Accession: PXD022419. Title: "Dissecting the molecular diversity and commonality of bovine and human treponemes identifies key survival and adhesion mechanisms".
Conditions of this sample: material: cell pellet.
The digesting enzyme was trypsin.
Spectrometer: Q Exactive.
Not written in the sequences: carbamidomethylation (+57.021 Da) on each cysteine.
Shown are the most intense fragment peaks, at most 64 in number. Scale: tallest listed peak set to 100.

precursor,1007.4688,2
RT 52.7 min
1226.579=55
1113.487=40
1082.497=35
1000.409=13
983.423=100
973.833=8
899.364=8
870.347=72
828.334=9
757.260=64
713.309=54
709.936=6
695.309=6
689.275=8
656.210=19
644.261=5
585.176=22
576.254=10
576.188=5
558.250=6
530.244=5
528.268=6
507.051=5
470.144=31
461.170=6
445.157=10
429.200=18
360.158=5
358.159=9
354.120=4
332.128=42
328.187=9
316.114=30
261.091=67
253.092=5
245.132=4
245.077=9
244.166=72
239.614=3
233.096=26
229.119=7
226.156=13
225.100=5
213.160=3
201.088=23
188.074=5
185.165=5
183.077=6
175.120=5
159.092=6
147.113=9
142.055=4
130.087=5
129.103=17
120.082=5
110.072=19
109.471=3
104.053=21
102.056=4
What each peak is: 147.113 is y1, 244.166 is y2, 576.254 is y5, 713.309 is y6, 828.334 is y7, 899.364 is y8, 1000.409 is y9, 1113.487 is y10, 1226.579 is y11, 261.091 is b2, 332.128 is b3, 461.170 is b4, 576.188 is b5, 689.275 is b6, 129.103 is y1-H2O, 130.087 is y1-NH3, 226.156 is y2-H2O, 233.096 is a2, 183.077 is int. EA-H2O, 185.165 is int. LV-CO, 201.088 is int. EA, 213.160 is int. LV, 225.100 is int. DH-CO, 229.119 is int. DL, 245.077 is int. ED, 253.092 is int. DH, 316.114 is int. AED, 328.187 is int. DLV, 358.159 is int. EDL, 429.200 is int. AEDL, 445.157 is int. EAED, 470.144 is int. DHGC, 102.056 is E immonium, 104.053 is M immonium, 110.072 is H immonium
Interpretation: MEAEDLVIITADHGCDPK
Certainty: near certain
Close rivals: nothing close
Modifications: only the fixed ones
Chemical formula: C84H136N22O31S2
Calculated monoisotopic mass: 2012.9183 Da
Bond coverage: 14 of 17
From protein: Phosphopentomutase (deoB, A0AAE6M909)
Protein positions: 312-329
Residues the ladder does not order: M1-E2, G14-D16